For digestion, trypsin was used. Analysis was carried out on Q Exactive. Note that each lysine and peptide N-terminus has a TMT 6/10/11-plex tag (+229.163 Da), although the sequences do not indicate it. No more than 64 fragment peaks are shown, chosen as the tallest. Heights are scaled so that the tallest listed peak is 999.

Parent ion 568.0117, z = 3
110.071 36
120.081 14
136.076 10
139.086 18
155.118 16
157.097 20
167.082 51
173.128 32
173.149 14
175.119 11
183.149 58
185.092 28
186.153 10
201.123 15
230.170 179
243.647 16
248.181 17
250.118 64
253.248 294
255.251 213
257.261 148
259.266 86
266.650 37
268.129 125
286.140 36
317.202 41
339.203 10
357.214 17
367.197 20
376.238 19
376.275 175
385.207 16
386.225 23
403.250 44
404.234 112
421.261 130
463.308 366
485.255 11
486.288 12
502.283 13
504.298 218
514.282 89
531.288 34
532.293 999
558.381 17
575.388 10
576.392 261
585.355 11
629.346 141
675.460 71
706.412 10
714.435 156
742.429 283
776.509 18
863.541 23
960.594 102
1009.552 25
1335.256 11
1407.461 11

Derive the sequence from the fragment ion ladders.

Precursor neutral mass is 1701.013 Da (m/z 568.0117, charge state 3+).

y series, reading in from the C-terminus, initial value water plus a proton (19.018):
y1 376.275: +357.257 = K(+229.16)
y2 463.308: +87.033 = S
y3 576.392: +113.084 = L/I
y4 675.460: +99.068 = V
y5 776.509: +101.049 = T
y6 863.541: +87.032 = S
y7 960.594: +97.053 = P
Subtracting the last y ion from MH+: 741.43 = residues not identified by this step

Start at 1.007 (a proton) and follow the b series from the N-terminus:
b1 317.202: +316.195 = S with the terminal +229.16
b2 404.234: +87.032 = S
b3 532.293: +128.059 = Q
b4 629.346: +97.053 = P
b5 742.429: +113.083 = L/I

The peptide comes out as SSQPLPSTVLSK, calculated mass 1701.008 Da. The masses do not tell L from I, so that choice is not read from the ladders.

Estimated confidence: 0.99
Fragment annotation: int PS-CO = 157.097, int PS-H2O = 167.082, int TV-CO = 173.128, int PS = 185.092, int TV = 201.123, tag ion = 230.170, int PST-H2O = 268.129, int PST = 286.140, b1 = 317.202, int QPL = 339.203, a2 = 376.238, y1 = 376.275, int PSTV = 385.207, b2-H2O = 386.225, b2 = 404.234, y2 = 463.308, a3 = 504.298, b3-H2O = 514.282, b3 = 532.293, y3-H2O = 558.381, y3 = 576.392, b4 = 629.346, y4 = 675.460, a5 = 714.435, b5 = 742.429, y5 = 776.509, y6 = 863.541, y7 = 960.594, b8-H2O = 1009.552